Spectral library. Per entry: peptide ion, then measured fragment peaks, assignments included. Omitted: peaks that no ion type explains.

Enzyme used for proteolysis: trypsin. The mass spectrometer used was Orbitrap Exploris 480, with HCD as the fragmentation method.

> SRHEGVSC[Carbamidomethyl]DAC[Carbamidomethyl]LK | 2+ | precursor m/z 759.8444
129.103, 53% "y1-H2O"
130.087, 26% "y1-NH3"
133.044, 30% "imm C(cam)"
147.114, 49% "y1"
227.116, 25% "b2-NH3"
232.076, 10% "AC[Carbamidomethyl] internal"
242.187, 11% "y2-H2O"
244.142, 20% "b2"
260.198, 36% "y2"
381.200, 10% "b3"
420.227, 34% "y3"
491.267, 47% "y4"
510.245, 22% "b4"
514.718, 74% "b9++"
550.236, 51% "b10++"
630.252, 75% "b11++"
666.337, 36% "b6"
686.797, 13% "b12++"
750.845, 30% "prec-H2O++"
853.358, 10% "y7"
1009.450, 18% "y9"
1028.429, 100% "b9"
1099.468, 65% "b10"
1138.492, 11% "y10"
1231.503, 20% "a11"
1259.494, 46% "b11"
1275.543, 16% "y11"
1344.588, 31% "a12"
1372.578, 19% "b12"
Conf.: almost certain, 99%

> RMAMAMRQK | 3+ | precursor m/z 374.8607
129.103, 12% "y1-H2O"
130.087, 13% "y1-NH3"
147.114, 8% "y1"
260.156, 5% "a2"
271.124, 7% "b2-NH3"
281.663, 4% "y4++"
288.151, 18% "b2"
331.193, 33% "a3"
342.162, 5% "b3-NH3"
359.188, 100% "b3"
414.249, 8% "y3-NH3"
424.709, 15% "b7++"
431.275, 13% "y3"
462.235, 18% "a4"
488.737, 6% "b8++"
490.230, 35% "b4"
533.272, 10% "a5"
544.309, 5% "y4-H2O"
545.290, 17% "y4-NH3"
561.268, 15% "b5"
562.317, 27% "y4"
616.328, 21% "y5-NH3"
633.355, 44% "y5"
692.305, 5% "b6"
764.397, 5% "y6"
Conf.: almost certain, 99%

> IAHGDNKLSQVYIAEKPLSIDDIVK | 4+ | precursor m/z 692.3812
129.103, 100% "y1-H2O"
130.087, 12% "y1-NH3"
136.077, 16% "imm Y"
147.114, 27% "y1"
157.135, 11% "a2"
183.151, 17% "PL-CO internal"
185.130, 12% "b2"
211.146, 8% "PL internal"
216.099, 13% "SQ internal"
246.183, 13% "y2"
315.169, 9% "SQV internal"
322.190, 18% "b3"
359.269, 9% "y3"
416.231, 7% "b8-H2O++"
474.296, 8% "y4"
500.292, 20% "y9++"
582.318, 12% "b11++"
589.322, 9% "y5"
641.322, 14% "PLSIDD internal"
655.342, 7% "b12-NH3++"
663.848, 17% "b12++"
702.410, 9% "y6"
736.380, 10% "b7"
789.441, 46% "y7"
802.459, 15% "y14++"
902.528, 20% "y8"
959.541, 10% "y17++"
999.580, 72% "y9"
Conf.: almost certain, 99%

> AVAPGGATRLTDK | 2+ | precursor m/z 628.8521
129.103, 3% "y1-H2O"
130.087, 2% "y1-NH3"
141.103, 3% "AP-CO internal"
143.119, 17% "a2"
147.114, 5% "y1"
155.083, 3% "PG internal"
169.099, 2% "AP internal"
171.114, 32% "b2"
212.104, 1% "PGG internal"
226.120, 1% "APG internal"
242.151, 8% "b3"
262.141, 3% "y2"
283.142, 2% "APGG internal"
431.244, 1% "y8++"
459.756, 4% "y9++"
499.278, 6% "y10-H2O++"
508.284, 100% "y10++"
534.797, 2% "y11-H2O++"
543.802, 34% "y11++"
733.429, 2% "y6"
804.464, 1% "y7"
861.484, 6% "y8"
900.497, 2% "y9-H2O"
901.485, 1% "y9-NH3"
918.505, 20% "y9"
997.548, 1% "y10-H2O"
998.543, 1% "y10-H2O iso1"
1015.559, 39% "y10"
1086.596, 10% "y11"
1110.596, 2% "b12"
Conf.: almost certain, 99%

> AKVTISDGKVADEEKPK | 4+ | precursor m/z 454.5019
129.103, 100% "y1-H2O"
147.114, 4% "y1"
173.130, 8% "VT-CO internal"
183.114, 4% "b2-NH3"
186.125, 10% "GK internal"
200.141, 14% "b2"
201.125, 8% "VT internal"
226.156, 6% "y2-H2O"
242.151, 5% "y4-H2O++"
244.167, 25% "y2"
299.210, 5% "b3"
306.673, 3% "y5-H2O++"
372.263, 6% "y3"
382.247, 3% "b4-H2O"
400.258, 8% "b4"
501.308, 5% "y4"
550.805, 10% "y10++"
608.318, 7% "y11++"
630.349, 6% "y5"
642.830, 5% "y12-H2O++"
651.835, 24% "y12++"
708.377, 11% "y13++"
745.377, 7% "y6"
758.902, 8% "y14++"
816.415, 18% "y7"
915.484, 13% "y8"
Conf.: almost certain, 99%